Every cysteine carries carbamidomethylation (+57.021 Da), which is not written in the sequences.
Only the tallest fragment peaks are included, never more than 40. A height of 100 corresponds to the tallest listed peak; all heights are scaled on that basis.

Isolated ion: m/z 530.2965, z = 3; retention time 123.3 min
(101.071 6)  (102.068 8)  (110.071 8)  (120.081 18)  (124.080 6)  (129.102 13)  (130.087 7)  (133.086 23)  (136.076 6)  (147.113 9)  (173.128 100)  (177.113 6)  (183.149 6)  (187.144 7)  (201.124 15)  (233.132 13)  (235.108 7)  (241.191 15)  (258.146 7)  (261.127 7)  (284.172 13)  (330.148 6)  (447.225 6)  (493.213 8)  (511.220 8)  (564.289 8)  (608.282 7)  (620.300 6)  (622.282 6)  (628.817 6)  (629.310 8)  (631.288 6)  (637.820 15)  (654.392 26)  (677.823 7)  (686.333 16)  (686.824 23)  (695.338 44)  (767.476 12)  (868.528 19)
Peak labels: 147.113 (y1), 284.172 (y2), 654.392 (y6), 767.476 (y7), 868.528 (y8), 261.127 (b2), 511.220 (b4), 608.282 (b5), 129.102 (y1-H2O), 130.087 (y1-NH3), 330.148 (b3-H2O), 447.225 (b4-CH4SO), 493.213 (b4-H2O), 233.132 (a2), 258.146 (int IGS), 110.071 (immonium H), 136.076 (immonium Y)
Top candidate: M[Oxidation]LSYPITIGSLLHK, 99%
Mods: oxidation on M1 | Calculated mass: 1587.8695 Da | Precursor error: -1.1 ppm | Share of listed intensity explained: 33% | Cleavages seen: 8 of 13 | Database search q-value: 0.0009 | Taxon: Saccharomyces cerevisiae

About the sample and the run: The sample was obtained from Saccharomyces cerevisiae. Sample conditions: material: mitochondria. Proteins were digested with trypsin. The mass spectrometer used for acquisition was Orbitrap Exploris 480.